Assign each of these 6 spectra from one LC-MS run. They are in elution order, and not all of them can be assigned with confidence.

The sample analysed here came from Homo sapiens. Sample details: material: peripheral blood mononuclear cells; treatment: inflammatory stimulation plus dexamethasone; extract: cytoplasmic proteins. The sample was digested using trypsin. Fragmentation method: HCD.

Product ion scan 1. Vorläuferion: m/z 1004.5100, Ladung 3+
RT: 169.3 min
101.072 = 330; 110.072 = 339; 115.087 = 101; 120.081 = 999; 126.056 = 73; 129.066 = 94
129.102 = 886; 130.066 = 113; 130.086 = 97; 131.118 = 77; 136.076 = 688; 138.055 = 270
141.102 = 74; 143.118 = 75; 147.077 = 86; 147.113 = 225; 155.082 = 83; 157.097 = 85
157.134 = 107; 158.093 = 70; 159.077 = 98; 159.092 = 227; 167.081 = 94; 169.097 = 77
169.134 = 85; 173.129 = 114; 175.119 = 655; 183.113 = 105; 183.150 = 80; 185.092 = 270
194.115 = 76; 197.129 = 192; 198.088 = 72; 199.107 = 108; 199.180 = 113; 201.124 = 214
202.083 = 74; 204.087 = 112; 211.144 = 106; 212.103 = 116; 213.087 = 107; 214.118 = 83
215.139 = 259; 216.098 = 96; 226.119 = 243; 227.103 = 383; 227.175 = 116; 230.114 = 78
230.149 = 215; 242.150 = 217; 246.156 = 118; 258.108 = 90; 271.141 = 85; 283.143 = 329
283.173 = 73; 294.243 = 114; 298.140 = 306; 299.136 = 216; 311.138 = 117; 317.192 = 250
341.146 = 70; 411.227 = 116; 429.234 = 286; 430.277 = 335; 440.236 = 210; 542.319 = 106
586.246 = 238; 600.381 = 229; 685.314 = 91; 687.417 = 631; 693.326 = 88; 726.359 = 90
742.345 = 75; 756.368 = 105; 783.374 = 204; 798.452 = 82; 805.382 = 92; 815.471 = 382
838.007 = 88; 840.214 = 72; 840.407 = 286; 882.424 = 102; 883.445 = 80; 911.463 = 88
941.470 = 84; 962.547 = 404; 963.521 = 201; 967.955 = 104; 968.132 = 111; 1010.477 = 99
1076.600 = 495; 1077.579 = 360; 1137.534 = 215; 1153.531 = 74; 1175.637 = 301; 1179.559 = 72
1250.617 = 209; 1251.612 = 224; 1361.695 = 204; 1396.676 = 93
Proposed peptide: FYTKWNPEALPSNTGEVNFQSGIIAAR at M+1 (prob. 0.90)
Modified residues: none
Cleavages seen: 16 of 26
Order taken from the database: F1-Y2, T3-W5, P7-A9, P11-T14, G15-E16, G22-I23
Fragment annotation:
175.119	y1+
246.156	y2+
317.192	y3+
430.277	y4+
600.381	y6+
687.417	y7+
815.471	y8+
962.547	y9+
1076.600	y10+
1175.637	y11+
1361.695	y13+
311.138	b2+
726.359	b5+
840.407	b6+
1137.534	b9+
1250.617	b10+
967.955	b17++
158.093	y1-NH3+
798.452	y8-NH3+
1153.531	b20-H2O++
283.143	a2+
298.140	int PEA
299.136	int PSN
341.146	int NPE
586.246	int PSNTGE
101.072	imm(Q)
120.081	imm(F)
136.076	imm(Y)
159.092	imm(W)
1251.612	b10+ iso1

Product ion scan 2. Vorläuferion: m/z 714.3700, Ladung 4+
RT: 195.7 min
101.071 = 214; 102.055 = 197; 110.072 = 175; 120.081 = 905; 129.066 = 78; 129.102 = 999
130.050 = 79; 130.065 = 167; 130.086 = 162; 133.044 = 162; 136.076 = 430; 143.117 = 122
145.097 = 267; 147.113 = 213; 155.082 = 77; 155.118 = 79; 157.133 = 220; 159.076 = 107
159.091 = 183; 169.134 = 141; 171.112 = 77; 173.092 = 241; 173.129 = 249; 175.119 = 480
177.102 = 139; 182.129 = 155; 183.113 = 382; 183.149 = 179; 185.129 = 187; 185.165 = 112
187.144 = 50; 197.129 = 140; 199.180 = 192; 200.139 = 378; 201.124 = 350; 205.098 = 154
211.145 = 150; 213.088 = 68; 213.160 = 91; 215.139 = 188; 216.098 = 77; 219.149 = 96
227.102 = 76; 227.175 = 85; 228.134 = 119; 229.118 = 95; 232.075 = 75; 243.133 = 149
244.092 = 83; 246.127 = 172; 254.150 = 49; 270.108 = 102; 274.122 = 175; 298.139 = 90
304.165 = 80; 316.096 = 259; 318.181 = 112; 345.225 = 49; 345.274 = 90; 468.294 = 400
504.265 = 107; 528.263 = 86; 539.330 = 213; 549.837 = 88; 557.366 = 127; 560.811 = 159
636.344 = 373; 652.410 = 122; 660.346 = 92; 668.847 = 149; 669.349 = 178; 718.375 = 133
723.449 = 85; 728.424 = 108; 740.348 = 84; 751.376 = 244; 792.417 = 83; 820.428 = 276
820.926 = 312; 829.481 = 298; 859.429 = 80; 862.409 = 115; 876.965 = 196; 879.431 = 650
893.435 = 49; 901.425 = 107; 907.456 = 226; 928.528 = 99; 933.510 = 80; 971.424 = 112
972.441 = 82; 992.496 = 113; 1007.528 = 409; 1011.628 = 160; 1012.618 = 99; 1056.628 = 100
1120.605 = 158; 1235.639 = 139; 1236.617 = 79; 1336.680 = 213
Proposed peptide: QVGNKTEC(+57.02)ALLGFVTDLKQDYQAVR at M+1 (prob. 0.80); alternatively Q(+0.98)VGNKTEC(+57.02)ALLGFVTDLKQDYQAVR (prob. 0.10)
Fragment annotation for the first candidate:
175.119	y1+
345.225	y3+
636.344	y5+
751.376	y6+
879.431	y7+
1007.528	y8+
504.265	y8++
1120.605	y9+
560.811	y9++
1235.639	y10+
1336.680	y11+
668.847	y11++
718.375	y12++
820.428	y14++
876.965	y15++
933.510	y16++
228.134	b2+
862.409	y7-NH3+
740.348	b7-NH3+
971.424	b9-NH3+
101.071	a1+
200.139	a2+
304.165	int GFV
318.181	int LGF
102.055	imm(E)
120.081	imm(F)
133.044	imm(C(cam))
136.076	imm(Y)
669.349	y11++ iso1
820.926	y14++ iso1

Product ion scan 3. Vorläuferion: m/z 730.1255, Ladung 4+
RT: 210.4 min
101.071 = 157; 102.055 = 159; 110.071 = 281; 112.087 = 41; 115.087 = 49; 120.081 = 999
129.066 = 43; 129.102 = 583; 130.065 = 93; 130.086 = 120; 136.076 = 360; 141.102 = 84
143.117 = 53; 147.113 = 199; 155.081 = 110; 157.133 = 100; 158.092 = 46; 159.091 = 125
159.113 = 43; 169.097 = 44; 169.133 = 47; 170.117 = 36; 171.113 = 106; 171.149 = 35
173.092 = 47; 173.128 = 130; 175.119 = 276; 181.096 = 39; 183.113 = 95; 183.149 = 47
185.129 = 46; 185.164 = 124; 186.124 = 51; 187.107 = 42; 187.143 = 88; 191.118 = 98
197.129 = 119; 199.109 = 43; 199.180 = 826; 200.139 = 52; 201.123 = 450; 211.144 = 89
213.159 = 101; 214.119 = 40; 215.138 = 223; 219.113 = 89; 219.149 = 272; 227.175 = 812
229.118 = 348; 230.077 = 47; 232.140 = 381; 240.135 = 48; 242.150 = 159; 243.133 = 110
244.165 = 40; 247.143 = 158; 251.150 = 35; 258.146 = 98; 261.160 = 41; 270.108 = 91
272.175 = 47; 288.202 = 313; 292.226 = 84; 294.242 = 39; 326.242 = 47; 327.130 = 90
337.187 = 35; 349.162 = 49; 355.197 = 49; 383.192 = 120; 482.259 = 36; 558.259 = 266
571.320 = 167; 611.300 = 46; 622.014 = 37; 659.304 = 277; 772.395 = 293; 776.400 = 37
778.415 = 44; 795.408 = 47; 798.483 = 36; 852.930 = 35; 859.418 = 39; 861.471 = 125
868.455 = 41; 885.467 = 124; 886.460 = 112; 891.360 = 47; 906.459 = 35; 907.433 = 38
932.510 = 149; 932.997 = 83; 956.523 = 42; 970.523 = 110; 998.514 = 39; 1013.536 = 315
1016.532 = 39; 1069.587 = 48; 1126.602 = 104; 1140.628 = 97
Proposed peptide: LLVFATDDGFHFAGDGKLGAILTPNDGR (prob. 0.90)
Modified residues: none
Cleavages seen: 11 of 27
Order taken from the database: F4-K17, P24-D26
Fragment annotation:
175.119	y1+
232.140	y2+
558.259	y5+
659.304	y6+
772.395	y7+
885.467	y8+
956.523	y9+
1013.536	y10+
1126.602	y11+
227.175	b2+
326.242	b3+
158.092	y1-NH3+
868.455	y8-NH3+
199.180	a2+
230.077	int GDG
242.150	int LGA
327.130	int PND
110.071	imm(H)
112.087	imm(R-NH3)
120.081	imm(F)

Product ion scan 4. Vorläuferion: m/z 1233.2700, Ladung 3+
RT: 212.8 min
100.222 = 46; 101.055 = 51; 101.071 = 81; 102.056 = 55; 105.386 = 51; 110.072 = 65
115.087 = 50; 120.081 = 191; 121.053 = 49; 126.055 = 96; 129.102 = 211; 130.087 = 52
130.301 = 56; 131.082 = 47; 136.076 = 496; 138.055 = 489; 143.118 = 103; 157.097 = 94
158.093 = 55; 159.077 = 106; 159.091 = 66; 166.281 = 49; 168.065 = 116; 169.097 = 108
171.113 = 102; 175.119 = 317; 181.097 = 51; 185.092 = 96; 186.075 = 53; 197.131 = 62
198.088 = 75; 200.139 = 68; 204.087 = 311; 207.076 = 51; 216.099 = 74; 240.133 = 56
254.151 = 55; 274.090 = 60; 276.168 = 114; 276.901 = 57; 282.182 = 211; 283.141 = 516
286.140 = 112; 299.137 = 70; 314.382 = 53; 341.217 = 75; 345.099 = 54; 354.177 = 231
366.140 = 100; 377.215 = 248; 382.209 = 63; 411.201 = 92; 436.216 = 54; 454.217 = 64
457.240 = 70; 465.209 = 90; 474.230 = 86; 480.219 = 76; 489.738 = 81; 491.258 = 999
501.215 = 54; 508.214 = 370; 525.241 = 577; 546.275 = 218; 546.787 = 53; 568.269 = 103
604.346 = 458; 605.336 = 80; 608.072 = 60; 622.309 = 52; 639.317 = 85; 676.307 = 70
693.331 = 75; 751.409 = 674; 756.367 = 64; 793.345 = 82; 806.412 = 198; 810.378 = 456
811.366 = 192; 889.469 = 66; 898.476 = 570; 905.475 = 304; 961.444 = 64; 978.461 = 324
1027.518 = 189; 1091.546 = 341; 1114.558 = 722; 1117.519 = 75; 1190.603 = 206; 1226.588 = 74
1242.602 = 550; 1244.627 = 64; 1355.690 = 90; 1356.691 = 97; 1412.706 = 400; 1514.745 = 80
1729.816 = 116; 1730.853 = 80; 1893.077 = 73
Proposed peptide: VGEPGQAGNPALVSAYGTGLEGGTTGIQSEFFINTTR at M+1 (prob. 0.85)
Modified residues: none
Cleavages seen: 20 of 36
Order taken from the database: V1-G2, P4-Q6, G8-N9, P10-A11, S14-T25
Fragment annotation:
175.119	y1+
276.168	y2+
377.215	y3+
491.258	y4+
604.346	y5+
751.409	y6+
898.476	y7+
1027.518	y8+
1114.558	y9+
1242.602	y10+
1355.690	y11+
1412.706	y12+
157.097	b2+
286.140	b3+
568.269	b6+
639.317	b7+
810.378	b9+
978.461	b11+
1091.546	b12+
1190.603	b13+
158.093	y1-NH3+
474.230	y4-NH3+
793.345	b9-NH3+
961.444	b11-NH3+
129.102	a2+
131.082	int SA-CO
143.118	int GL-CO
159.077	int SA
169.097	int PA
171.113	int GL
198.088	int QS-H2O
216.099	int QS
282.182	int PAL
283.141	int PGQ
354.177	int PGQA
411.201	int PGQAG
525.241	int PGQAGN
101.071	imm(Q)
102.056	imm(E)
120.081	imm(F)
136.076	imm(Y)
1356.691	y11+ iso1

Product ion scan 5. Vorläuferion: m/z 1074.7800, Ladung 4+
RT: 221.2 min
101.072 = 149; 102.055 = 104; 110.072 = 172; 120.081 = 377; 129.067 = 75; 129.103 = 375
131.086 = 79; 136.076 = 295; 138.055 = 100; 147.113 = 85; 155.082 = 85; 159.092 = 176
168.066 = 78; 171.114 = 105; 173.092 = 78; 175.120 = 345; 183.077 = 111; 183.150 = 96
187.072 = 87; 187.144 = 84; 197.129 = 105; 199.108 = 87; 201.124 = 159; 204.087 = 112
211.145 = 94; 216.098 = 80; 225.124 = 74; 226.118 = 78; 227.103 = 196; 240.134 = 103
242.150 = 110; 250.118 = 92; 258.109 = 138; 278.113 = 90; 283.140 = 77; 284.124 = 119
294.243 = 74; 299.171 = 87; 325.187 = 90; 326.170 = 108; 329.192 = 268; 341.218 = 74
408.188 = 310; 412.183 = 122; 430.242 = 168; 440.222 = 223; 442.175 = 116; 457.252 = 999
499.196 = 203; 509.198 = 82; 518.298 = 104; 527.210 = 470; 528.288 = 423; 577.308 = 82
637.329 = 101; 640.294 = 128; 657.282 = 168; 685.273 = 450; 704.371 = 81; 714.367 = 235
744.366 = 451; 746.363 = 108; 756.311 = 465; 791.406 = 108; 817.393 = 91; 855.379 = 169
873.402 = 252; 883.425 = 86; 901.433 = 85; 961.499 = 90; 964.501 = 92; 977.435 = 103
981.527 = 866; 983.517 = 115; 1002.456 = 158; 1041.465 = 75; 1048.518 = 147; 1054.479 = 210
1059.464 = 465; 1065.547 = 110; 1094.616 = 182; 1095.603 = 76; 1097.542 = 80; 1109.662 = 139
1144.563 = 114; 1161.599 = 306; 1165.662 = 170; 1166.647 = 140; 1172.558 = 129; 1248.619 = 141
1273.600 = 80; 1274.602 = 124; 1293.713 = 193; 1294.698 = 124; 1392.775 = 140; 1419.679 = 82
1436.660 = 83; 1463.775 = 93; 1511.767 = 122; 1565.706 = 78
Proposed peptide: EAGLSWKEFLPEGQDIGAFVAEQKVEYTLGEESEAPGQR at M+1 (prob. 0.90)
Modified residues: none
Cleavages seen: 15 of 38
Order taken from the database: E1-G3, L4-E8, P11-V25, S33-E34, P36-Q38
Fragment annotation:
175.120	y1+
457.252	y4+
528.288	y5+
744.366	y7+
873.402	y8+
1002.456	y9+
1059.464	y10+
1172.558	y11+
1273.600	y12+
1436.660	y13+
1565.706	y14+
258.109	b3+
901.433	b8+
1048.518	b9+
1161.599	b10+
1511.767	b27++
640.294	y6-NH3+
855.379	y8-H2O+
1041.465	y10-H2O+
183.077	b2-H2O+
440.222	b5-H2O+
883.425	b8-H2O+
1144.563	b10-NH3+
102.055	a1+
173.092	a2+
226.118	int APG
242.150	int AGL
283.140	int PGQ
284.124	int PEG
412.183	int PEGQ
518.298	int KEFL
527.210	int PEGQD
101.072	imm(Q)
120.081	imm(F)
136.076	imm(Y)
159.092	imm(W)
1274.602	y12+ iso1

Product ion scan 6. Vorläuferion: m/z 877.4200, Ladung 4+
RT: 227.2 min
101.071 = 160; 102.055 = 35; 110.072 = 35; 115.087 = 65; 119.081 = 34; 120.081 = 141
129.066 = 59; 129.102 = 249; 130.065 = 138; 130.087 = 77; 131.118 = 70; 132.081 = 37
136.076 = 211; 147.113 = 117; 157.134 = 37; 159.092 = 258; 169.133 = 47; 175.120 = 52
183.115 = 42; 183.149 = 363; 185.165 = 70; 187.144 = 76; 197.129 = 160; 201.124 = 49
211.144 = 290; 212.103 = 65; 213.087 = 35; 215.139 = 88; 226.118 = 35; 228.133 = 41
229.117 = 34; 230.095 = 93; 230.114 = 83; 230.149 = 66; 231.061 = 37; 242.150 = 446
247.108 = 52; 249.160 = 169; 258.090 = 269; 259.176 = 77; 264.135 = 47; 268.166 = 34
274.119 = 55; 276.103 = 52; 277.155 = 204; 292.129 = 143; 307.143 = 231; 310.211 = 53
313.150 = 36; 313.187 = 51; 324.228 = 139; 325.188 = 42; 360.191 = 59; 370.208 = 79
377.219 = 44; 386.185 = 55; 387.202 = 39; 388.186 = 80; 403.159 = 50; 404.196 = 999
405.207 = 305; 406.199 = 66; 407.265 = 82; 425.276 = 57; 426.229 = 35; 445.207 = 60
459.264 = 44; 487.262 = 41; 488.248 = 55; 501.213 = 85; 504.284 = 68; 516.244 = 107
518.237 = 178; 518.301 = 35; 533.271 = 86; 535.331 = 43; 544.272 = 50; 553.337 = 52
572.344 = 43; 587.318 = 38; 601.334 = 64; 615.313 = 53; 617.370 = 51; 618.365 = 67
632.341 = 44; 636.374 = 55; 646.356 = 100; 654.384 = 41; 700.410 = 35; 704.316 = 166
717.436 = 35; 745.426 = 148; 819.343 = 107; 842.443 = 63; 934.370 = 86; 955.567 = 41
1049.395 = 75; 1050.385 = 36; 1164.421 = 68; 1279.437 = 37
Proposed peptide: GALQYLVPILTQTLTKQDENDDDDDWNPC(+57.02)K at M+1 (prob. 0.90)
Modified residues: carbamidomethylation on C29
Cleavages seen: 16 of 29
Order taken from the database: G1-A2, P8-I9, L10-D21
Fragment annotation:
147.113	y1+
307.143	y2+
404.196	y3+
518.237	y4+
704.316	y5+
819.343	y6+
934.370	y7+
1049.395	y8+
1164.421	y9+
129.066	b2+
242.150	b3+
370.208	b4+
533.271	b5+
646.356	b6+
745.426	b7+
955.567	b9+
129.102	y1-H2O+
130.087	y1-NH3+
386.185	y3-H2O+
501.213	y4-NH3+
516.244	b5-NH3+
101.071	a2+
310.211	int LVP
313.187	int ALQ
324.228	int PIL
425.276	int PILT
504.284	int QYLV
518.301	int LQYL
553.337	int PILTQ
654.384	int PILTQT
102.055	imm(E)
136.076	imm(Y)
159.092	imm(W)